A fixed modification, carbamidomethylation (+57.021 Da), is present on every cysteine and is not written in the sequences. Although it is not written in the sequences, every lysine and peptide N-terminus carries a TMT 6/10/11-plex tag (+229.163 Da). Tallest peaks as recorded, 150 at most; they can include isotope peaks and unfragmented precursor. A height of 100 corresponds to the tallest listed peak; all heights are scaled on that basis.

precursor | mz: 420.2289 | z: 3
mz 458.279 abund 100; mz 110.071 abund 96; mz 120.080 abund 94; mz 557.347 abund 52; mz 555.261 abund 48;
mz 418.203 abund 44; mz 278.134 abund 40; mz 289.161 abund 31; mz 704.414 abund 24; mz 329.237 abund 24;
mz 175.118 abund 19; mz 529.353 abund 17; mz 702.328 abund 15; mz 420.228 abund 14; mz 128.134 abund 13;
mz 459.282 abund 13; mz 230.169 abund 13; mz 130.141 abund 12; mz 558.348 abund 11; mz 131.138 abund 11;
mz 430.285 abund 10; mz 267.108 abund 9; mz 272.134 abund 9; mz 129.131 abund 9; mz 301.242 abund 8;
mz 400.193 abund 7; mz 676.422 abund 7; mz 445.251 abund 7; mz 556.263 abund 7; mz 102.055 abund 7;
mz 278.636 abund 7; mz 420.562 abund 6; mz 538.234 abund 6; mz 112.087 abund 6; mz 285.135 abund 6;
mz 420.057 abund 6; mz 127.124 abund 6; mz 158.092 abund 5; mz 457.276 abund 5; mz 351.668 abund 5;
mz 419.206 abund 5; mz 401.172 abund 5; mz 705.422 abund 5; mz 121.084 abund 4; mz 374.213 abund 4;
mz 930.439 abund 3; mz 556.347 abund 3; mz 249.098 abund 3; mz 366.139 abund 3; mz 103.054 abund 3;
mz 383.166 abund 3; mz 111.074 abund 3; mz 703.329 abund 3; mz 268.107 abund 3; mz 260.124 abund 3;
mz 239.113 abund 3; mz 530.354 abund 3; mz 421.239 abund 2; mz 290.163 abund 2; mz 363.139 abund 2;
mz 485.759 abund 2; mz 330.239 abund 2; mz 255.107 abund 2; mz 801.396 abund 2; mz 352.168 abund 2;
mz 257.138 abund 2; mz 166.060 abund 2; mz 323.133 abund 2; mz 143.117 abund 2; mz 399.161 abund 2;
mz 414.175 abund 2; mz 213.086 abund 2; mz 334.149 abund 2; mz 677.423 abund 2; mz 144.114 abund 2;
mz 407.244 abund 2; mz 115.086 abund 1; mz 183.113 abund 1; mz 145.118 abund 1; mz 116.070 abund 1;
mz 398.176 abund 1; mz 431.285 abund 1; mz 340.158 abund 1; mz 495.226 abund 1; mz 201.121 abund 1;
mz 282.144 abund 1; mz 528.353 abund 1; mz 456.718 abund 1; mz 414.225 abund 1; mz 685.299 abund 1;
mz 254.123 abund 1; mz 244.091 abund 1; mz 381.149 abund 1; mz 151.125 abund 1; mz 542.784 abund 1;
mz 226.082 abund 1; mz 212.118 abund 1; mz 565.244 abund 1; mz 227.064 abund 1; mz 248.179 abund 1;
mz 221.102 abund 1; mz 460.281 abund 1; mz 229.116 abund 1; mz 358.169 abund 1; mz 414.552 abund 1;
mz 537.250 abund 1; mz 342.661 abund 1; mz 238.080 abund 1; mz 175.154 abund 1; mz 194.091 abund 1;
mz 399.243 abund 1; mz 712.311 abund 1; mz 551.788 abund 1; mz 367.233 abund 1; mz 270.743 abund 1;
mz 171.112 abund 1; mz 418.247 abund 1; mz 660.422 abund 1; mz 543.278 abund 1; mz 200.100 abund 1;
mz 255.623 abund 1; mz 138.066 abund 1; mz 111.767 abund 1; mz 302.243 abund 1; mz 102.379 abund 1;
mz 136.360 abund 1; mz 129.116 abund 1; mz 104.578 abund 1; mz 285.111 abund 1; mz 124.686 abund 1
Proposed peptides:
1. VEVFHENR [near certain]
Chemical formula: C53[13C]4H88N15[15N]O16
Calculated mass: 1257.6669 Da
Matched intensity: 90%
Neutral mass: 1257.665 Da
Interpreted peaks: 175.118 -> y1, 289.161 -> y2, 418.203 -> y3, 555.261 -> y4, 278.134 -> y4++, 702.328 -> y5, 351.668 -> y5++, 801.396 -> y6, 930.439 -> y7, 329.237 -> b1, 458.279 -> b2, 557.347 -> b3, 704.414 -> b4, 485.759 -> b6++, 542.784 -> b7++, 158.092 -> y1-NH3, 272.134 -> y2-NH3, 400.193 -> y3-H2O, 401.172 -> y3-NH3, 537.250 -> y4-H2O, 538.234 -> y4-NH3, 685.299 -> y5-NH3, 342.661 -> y5-H2O++, 456.718 -> y7-H2O++, 301.242 -> a1, 430.285 -> a2, 529.353 -> a3, 676.422 -> a4, 414.225 -> prec-H2O+++, 414.552 -> prec-NH3+++, 420.228 -> prec+++, 201.121 -> internal-EV-CO, 226.082 -> internal-EN-H2O, 229.116 -> internal-EV, 239.113 -> internal-HE-CO, 244.091 -> internal-EN, 249.098 -> internal-HE-H2O, 257.138 -> internal-FH-CO, 267.108 -> internal-HE, 285.135 -> internal-FH, 363.139 -> internal-HEN-H2O, 381.149 -> internal-HEN, 414.175 -> internal-FHE, 102.055 -> imm. E, 110.071 -> imm. H, 112.087 -> imm. R-NH3, 120.080 -> imm. F, 230.169 -> intact tag, 127.124 -> tag reporter, 128.134 -> tag reporter, 129.131 -> tag reporter, 130.141 -> tag reporter, 131.138 -> tag reporter, 111.074 -> imm. H iso1, 121.084 -> imm. F iso1, 278.636 -> y4++ iso1, 290.163 -> y2 iso1, 302.243 -> a1 iso1, 330.239 -> b1 iso1, 352.168 -> y5++ iso1, 419.206 -> y3 iso1, 420.562 -> prec+++ iso1, 431.285 -> a2 iso1, 459.282 -> b2 iso1, 460.281 -> b2 iso2, 530.354 -> a3 iso1, 556.263 -> y4 iso1, 558.348 -> b3 iso1, 677.423 -> a4 iso1, 703.329 -> y5 iso1, 705.422 -> b4 iso1

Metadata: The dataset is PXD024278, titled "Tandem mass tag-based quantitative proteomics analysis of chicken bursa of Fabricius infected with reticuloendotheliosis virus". The biological source of the sample is Gallus gallus. Experimental condition: strain: specific-pathogen-free chicken; material: bursa of Fabricius; fraction: 8. The peptides come from proteins digested with trypsin. The mass spectrometer used was Q Exactive Plus, with HCD as the fragmentation method.